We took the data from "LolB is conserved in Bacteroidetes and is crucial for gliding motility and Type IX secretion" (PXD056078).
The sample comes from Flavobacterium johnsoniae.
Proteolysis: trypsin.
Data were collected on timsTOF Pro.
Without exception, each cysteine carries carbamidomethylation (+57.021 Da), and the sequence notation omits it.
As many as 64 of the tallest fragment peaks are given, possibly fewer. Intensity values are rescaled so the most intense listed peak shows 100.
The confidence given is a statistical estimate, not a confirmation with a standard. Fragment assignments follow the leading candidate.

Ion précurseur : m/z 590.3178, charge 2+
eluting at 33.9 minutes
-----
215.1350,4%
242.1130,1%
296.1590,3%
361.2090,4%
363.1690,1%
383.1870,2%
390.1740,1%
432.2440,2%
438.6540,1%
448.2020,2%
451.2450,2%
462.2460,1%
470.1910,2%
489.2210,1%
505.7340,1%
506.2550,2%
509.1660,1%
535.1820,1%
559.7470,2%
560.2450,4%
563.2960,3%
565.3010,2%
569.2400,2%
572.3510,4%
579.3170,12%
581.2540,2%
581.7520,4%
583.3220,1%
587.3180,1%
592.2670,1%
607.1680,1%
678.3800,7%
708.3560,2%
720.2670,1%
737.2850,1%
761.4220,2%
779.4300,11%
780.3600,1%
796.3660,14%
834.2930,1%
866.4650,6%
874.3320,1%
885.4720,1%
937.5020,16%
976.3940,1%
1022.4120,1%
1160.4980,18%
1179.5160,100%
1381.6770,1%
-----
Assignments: 361.2090 is y3 +VDK | 432.2440 is y4 +A | 579.3170 is y5 +F | 678.3800 is y6 +V | 779.4300 is y7 +T | 866.4650 is y8 +S | 937.5020 is y9 +A | 761.4220 is y7-H2O | 296.1590 is b3-H2O
Shortlist:
- EIASTVFAVDK 99%
Formula: C53H86N12O18; Calculated mass: 1178.6183 Da; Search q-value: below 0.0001; Organism: Flavobacterium johnsoniae